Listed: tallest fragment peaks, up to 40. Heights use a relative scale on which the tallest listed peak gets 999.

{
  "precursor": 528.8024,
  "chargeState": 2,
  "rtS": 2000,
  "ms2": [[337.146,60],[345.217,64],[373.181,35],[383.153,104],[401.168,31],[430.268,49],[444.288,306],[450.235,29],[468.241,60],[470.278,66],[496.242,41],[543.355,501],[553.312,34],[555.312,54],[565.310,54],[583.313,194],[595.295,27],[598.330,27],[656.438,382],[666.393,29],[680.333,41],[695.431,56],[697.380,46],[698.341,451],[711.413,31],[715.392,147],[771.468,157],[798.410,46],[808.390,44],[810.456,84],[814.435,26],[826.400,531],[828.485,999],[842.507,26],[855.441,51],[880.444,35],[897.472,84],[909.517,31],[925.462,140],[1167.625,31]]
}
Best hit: EVGDIVVGRI (0.99)
Modified residues: none; Elemental formula: C46H81N13O15; Backbone bonds with an ion: 6 of 9; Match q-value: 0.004; Source protein: Exosome complex component RRP4 (EXOSC2, Q13868); Neutral mass: 1055.590 Da
Identified fragments: 828.485 [y8]; 543.355 [y5]; 656.438 [y6]; 444.288 [y4]; 771.468 [y7]; 383.153 [b4-18]; 345.217 [y3]

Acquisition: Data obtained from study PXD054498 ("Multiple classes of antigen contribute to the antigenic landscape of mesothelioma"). The sample was obtained from Homo sapiens. Sample conditions: material: pleural effusion cells; clinical group: epithelioid malignant pleural mesothelioma; extract: HLA class I peptides (W6/32 immunoprecipitation). Prep note: protease digestion skipped. Acquisition was done on Bruker Daltonics timsTOF series.